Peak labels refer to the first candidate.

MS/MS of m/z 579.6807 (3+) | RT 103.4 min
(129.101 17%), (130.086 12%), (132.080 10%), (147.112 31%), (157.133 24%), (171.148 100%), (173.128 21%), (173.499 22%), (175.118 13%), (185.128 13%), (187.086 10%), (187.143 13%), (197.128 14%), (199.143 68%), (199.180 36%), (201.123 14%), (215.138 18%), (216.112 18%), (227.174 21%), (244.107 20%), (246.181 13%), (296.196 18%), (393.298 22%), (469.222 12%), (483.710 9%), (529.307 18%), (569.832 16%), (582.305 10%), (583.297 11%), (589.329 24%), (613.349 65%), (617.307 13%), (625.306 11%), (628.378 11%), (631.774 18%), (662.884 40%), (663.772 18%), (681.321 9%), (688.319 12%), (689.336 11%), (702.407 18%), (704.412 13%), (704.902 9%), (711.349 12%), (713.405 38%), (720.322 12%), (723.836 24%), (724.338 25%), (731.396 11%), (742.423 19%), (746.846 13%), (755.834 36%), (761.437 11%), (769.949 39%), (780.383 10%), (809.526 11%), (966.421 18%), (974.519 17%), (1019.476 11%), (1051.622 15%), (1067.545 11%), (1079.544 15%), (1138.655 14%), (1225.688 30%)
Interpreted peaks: 129.101 = y1-H2O | 130.086 = y1-NH3 | 147.112 = y1 | 171.148 = a2 | 173.128 = int. TV-CO | 187.143 = int. LT-CO | 197.128 = int. LT-H2O | 199.143 = b2 | 201.123 = int. TV | 215.138 = int. LT | 246.181 = y2 | 569.832 = y11++ | 613.349 = y12++ | 662.884 = y13++ | 713.405 = y14++ | 761.437 = y15-NH3++ | 769.949 = y15++ | 809.526 = y7 | 1051.622 = y10 | 1138.655 = y11 | 1225.688 = y12
Best match: VVLTVSSGGQHTVLLVK, 99%
Modified residues: none | Molecular formula: C78H137N21O23 | Theoretical neutral mass: 1736.0196 Da | Precursor error: +0.4 ppm | Bonds covered: 9 of 16 | Protein match: Regulator of chromosome condensation (Rcc1, Q8VE37) | Position in protein: 400-416
Probable second peptide in the scan: ILALC[Carbamidomethyl]M[Oxidation]GNHELYMR, charge 3, m/z 579.61; its peaks: 175.118 = y1 | 227.174 = b2 | 469.222 = y3 | 582.305 = y4 | 711.349 = y5 | 1019.476 = y8

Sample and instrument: organism=Mus musculus. The peptides come from proteins digested with trypsin. Acquisition: HCD on Orbitrap Fusion Lumos.